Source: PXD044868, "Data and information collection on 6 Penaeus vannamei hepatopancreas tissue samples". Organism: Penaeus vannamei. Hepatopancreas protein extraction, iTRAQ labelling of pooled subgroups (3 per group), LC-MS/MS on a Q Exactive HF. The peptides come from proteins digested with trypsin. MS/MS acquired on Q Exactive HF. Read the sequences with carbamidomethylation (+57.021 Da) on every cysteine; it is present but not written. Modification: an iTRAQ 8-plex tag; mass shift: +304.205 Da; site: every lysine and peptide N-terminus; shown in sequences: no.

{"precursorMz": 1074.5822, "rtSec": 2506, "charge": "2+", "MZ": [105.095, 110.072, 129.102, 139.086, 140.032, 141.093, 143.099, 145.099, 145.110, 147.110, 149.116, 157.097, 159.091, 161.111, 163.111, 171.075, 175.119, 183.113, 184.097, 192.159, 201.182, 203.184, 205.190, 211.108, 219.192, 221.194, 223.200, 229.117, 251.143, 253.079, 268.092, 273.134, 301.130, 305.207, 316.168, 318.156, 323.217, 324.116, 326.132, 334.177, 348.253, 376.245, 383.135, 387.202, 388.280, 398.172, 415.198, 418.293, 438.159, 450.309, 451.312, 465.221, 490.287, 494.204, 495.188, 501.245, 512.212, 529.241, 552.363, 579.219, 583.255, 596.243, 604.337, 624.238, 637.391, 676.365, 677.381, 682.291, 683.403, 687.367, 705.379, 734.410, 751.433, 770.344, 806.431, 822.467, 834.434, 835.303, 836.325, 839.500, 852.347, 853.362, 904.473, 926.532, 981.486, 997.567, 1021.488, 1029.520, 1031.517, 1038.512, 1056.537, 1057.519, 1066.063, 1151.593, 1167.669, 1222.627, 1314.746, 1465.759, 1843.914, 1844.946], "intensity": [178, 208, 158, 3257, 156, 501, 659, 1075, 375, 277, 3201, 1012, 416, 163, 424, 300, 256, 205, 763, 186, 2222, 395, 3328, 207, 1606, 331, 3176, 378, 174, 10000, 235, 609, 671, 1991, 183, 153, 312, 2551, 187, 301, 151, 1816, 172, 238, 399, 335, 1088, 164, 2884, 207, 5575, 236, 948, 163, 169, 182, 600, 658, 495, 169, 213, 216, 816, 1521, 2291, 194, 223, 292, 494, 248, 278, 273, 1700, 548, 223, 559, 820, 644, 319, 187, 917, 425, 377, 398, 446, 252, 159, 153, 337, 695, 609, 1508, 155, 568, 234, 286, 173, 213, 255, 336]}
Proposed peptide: ANNTEFGLASGVMTK
How sure: firm, 99%
Modifications: only the fixed ones; Elemental formula: C79[13C]14H154N24[15N]2O29S; Error: -0.4 ppm; Intensity explained: 21%; Source protein: 10-formyltetrahydrofolate dehydrogenase (C7M84_014802, A0A3R7PD39); Protein positions: 838-852; Organism: Penaeus vannamei
Fragment matches:
mz,ion
348.253,a1
376.245,b1
451.312,y1
490.287,b2
552.363,y2
604.337,b3
677.381,a4
683.403,y3
687.367,b4-H2O
705.379,b4
806.431,a5
822.467,y5-NH3
834.434,b5
839.500,y5
926.532,y6
981.486,b6
997.567,y7
1021.488,b7-NH3
1038.512,b7
1066.063,precursor-NH3++
1151.593,b8
1167.669,y9
1222.627,b9
1314.746,y10
1465.759,b12